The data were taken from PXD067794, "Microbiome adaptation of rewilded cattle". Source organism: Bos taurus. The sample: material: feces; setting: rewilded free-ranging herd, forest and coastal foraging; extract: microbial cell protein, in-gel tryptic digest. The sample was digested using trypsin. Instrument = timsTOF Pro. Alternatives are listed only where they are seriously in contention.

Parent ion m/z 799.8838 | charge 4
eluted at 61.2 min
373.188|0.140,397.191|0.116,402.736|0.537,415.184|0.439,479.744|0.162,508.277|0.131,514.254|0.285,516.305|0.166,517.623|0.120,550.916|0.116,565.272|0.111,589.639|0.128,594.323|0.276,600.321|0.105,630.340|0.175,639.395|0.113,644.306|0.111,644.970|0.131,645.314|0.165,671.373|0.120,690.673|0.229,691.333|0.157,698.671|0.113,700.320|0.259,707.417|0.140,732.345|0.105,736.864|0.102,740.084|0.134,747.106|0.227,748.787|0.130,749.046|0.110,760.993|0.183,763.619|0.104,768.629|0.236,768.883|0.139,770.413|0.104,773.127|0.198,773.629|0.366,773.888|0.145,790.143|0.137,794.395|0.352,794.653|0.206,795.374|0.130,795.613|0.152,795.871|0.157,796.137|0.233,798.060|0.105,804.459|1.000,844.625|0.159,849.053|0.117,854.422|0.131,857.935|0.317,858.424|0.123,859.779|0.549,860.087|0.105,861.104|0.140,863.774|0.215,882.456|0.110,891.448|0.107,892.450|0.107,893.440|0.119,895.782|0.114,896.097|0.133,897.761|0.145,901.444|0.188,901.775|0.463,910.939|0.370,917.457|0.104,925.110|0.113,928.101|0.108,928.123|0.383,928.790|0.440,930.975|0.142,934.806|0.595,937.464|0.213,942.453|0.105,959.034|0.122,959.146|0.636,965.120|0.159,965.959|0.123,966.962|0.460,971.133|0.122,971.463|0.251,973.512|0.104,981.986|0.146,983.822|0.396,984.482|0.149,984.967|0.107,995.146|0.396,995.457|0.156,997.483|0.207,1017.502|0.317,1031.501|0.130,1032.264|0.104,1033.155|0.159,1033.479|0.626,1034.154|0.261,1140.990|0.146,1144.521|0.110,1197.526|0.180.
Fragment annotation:
* 804.459 = y7
* 402.736 = y7²⁺
* 415.184 = b4
* 928.123 = y24³⁺
* 910.939 = y16²⁺
* 514.254 = b5
* 594.323 = y5
* 700.320 = b6
* 971.463 = y25³⁺+i
* 1033.155 = y27³⁺
* 984.482 = y17²⁺
* 707.417 = y6
* 795.374 = prec-H2O⁴⁺
* 858.424 = y15-H2O²⁺
* 971.133 = y25³⁺
* 732.345 = b13²⁺
Assignment: VDAEVWKQGDTFSC[Carbamidomethyl]M[Oxidation]VGH[Oxidation]EALPLAFTQK (0.35)